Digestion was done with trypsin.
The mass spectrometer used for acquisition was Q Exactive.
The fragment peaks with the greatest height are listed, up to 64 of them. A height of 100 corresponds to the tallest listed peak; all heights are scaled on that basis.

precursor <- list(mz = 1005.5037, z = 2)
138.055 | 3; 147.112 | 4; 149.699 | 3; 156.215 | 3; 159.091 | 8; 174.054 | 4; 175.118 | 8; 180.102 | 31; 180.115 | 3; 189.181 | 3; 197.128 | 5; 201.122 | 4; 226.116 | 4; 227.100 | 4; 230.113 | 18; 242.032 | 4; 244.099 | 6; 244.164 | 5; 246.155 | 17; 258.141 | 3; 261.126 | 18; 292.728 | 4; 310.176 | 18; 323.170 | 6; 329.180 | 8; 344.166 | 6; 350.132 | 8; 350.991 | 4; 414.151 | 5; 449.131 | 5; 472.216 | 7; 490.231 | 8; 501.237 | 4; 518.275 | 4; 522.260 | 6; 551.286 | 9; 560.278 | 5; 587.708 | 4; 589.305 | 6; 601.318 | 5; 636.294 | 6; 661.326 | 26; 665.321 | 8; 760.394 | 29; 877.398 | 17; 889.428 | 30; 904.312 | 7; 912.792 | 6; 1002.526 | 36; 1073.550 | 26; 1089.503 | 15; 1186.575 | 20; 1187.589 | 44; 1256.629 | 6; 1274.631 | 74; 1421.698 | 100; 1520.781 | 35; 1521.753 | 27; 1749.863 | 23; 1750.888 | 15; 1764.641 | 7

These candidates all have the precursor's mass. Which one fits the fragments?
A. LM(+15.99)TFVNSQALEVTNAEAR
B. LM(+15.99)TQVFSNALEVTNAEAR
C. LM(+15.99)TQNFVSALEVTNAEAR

Answer: B
Counting the matched b and y ions gives 11 for A, 16 for B and 12 for C.

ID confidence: very strong
Annotated peaks:
ion	m/z
y13	1421.70
y12	1274.63
y11	1187.59
y9	1002.53
y14	1520.78
y8	889.43
y7	760.39
y10	1073.55
y6	661.33
y16	1749.86
int(TQ)	230.11
b2	261.13
y2	246.16
b4	490.23
y1	175.12
int(TQV)	329.18
b4-H2O	472.22
b5	589.31
y12-H2O	1256.63
b3-H2O	344.17
b2-CH4SO	197.13
y5	560.28
int(VT)	201.12